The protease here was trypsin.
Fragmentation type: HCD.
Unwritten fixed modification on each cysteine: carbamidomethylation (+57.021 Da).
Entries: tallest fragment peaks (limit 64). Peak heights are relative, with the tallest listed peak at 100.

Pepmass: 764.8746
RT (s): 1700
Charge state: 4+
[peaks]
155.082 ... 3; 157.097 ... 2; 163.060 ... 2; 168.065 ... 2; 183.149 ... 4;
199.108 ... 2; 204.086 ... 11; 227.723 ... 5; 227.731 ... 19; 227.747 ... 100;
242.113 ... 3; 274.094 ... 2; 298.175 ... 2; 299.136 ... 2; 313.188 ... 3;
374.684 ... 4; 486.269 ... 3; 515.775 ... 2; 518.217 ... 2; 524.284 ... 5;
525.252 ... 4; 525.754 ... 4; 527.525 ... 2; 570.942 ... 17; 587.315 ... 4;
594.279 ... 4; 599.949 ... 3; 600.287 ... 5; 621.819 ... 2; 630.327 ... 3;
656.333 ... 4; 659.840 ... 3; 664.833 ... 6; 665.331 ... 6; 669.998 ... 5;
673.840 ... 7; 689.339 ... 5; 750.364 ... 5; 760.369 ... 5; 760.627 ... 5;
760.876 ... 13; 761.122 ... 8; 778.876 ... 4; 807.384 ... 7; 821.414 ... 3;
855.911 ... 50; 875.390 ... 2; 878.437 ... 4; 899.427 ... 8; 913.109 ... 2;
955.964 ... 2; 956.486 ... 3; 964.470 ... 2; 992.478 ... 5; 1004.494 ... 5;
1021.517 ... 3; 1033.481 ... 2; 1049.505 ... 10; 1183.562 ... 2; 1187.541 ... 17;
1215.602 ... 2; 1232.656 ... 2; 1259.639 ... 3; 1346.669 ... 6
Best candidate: RESLTSFGNGPLSPGGPSKPGGGGGGPGSGSTSR
Match probability: 99%
Other contenders: none
Modified residues: none
Theoretical neutral mass: 3055.4708 Da
Precursor error: -0.5 ppm
Cleavages seen: 16 of 33
Explained peaks: 594.279 y6, 374.684 y8++ +PG, 1187.541 y15, 750.364 y18++ +PSK, 778.876 y19++ +G, 807.384 y20++ +G, 855.911 y21++ +P, 570.942 y21+++, 899.427 y22++ +S, 599.949 y22+++, 955.964 y23++ +L, 1004.494 y24++ +P, 669.998 y24+++, 486.269 b4, 587.315 b5 +T, 821.414 b7 +SF, 878.437 b8 +G, 992.478 b9 +N, 1049.505 b10 +G, 525.252 b10++, 1259.639 b12 +PL, 630.327 b12++, 1346.669 b13 +S, 673.840 b13++, 656.333 b20+++, 1183.562 y28-NH3++, 664.833 b13-H2O++, 665.331 b13-NH3++, 760.369 precursor-H2O++++, 760.627 precursor-NH3++++, 155.082 int(GP), 242.113 int(SPG), 298.175 int(PLS), 299.136 int(SPGG), 313.188 int(PSK), 524.284 int(PGGPSK), 525.754 b10++ M+1, 600.287 y22+++ M+1, 760.876 precursor-NH3++++ M+1, 761.122 precursor-NH3++++ M+2